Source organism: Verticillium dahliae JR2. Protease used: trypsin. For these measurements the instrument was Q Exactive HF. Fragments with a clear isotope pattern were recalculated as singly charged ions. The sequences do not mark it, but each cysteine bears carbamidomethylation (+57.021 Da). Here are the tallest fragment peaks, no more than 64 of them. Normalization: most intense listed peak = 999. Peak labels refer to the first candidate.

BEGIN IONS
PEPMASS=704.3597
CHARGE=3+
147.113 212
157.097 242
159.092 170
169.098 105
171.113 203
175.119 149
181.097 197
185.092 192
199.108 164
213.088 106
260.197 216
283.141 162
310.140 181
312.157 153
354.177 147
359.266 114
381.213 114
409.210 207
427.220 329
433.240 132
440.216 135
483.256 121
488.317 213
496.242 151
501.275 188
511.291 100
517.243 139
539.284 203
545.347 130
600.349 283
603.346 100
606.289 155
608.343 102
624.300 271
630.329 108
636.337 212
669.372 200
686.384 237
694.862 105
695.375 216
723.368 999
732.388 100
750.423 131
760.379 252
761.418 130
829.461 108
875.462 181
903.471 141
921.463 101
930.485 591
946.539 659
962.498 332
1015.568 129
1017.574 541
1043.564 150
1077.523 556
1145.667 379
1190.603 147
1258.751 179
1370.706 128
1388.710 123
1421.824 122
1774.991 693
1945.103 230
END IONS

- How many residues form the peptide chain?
  It contains 20 residues.

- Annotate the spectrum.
  147.113 [y1]; 260.197 [y2]; 359.266 [y3]; 545.347 [y4]; 761.418 [y6]; 381.213 [y6++]; 875.462 [y7]; 962.498 [y8]; 1077.523 [y9]; 1190.603 [y10]; 1388.710 [y12]; 694.862 [y12++]; 185.092 [b2]; 496.242 [b5]; 624.300 [b7]; 723.368 [b8]; 921.463 [b10]; 1370.706 [y12-H2O]; 606.289 [b7-H2O]; 157.097 [a2]; 695.375 [a8]; 310.140 [PPD internal]; 312.157 [PDV internal]; 409.210 [PPDV internal]; 427.220 [PTLD internal]; 440.216 [PDVAG internal]; 539.284 [PDVAGV internal]; 159.092 [immonium W]

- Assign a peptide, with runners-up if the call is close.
  SPPDVAGVPTLDSNSEWVIK
How sure: near certain, 99%

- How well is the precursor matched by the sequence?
  Against the calculated m/z of 704.3600, the error is -0.5 ppm.

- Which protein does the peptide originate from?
  Carboxylic ester hydrolase (VDGE_06284, A0A366NHX5), residues 401 to 420 (not unique: other genes encoding it, 1).

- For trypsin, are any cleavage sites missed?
  Zero.

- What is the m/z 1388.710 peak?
  mz=1388.710; ion=y12; description=the last 12 residues (PTLDSNSEWVIK), charge 1+